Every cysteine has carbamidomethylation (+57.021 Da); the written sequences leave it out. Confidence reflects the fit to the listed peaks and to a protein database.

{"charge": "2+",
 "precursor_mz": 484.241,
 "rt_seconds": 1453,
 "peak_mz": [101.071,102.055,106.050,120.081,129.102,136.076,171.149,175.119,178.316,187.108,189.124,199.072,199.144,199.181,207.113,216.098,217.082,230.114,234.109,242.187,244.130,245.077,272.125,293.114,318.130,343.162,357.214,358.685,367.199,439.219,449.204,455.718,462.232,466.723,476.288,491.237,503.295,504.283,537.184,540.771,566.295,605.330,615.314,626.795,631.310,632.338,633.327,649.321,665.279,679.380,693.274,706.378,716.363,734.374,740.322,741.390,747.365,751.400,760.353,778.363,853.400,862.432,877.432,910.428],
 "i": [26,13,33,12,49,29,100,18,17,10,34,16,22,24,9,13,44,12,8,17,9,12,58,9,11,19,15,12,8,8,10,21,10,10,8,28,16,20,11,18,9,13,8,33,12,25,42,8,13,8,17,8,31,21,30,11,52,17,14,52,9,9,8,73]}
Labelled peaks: 101.07 -> imm(Q), 102.06 -> imm(E), 106.05 -> y1, 120.08 -> imm(F), 216.10 -> y2-H2O, 217.08 -> y2-NH3, 234.11 -> y2, 242.19 -> b2, 244.13 -> b4-NH3++, 318.13 -> y3-NH3, 357.21 -> b3, 358.69 -> b6-H2O++, 476.29 -> a4, 504.28 -> b4, 605.33 -> a5, 615.31 -> b5-H2O, 633.33 -> b5, 706.38 -> a6, 716.36 -> b6-H2O, 734.37 -> b6, 862.43 -> b7
Hits:
- KLDFETQS, 0.99
Formula: C42H66N10O16
Monoisotopic mass: 966.4658 Da
Share of listed intensity explained: 28%
Cleavages seen: 6 of 7
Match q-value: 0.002
Protein: Protocadherin Fat 4 (FAT4, Q6V0I7)
Observed mass: 966.467 Da
Specificity: one end was not made by the enzyme
Residues the ladder does not order: K1-L2

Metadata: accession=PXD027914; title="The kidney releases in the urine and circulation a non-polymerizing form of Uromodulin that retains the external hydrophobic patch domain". This one is from Homo sapiens. Sample details: method: Orbitrap Fusion Lumos, trypsin digest, EThcD. enzyme=trypsin. How were the ions fragmented? By HCD.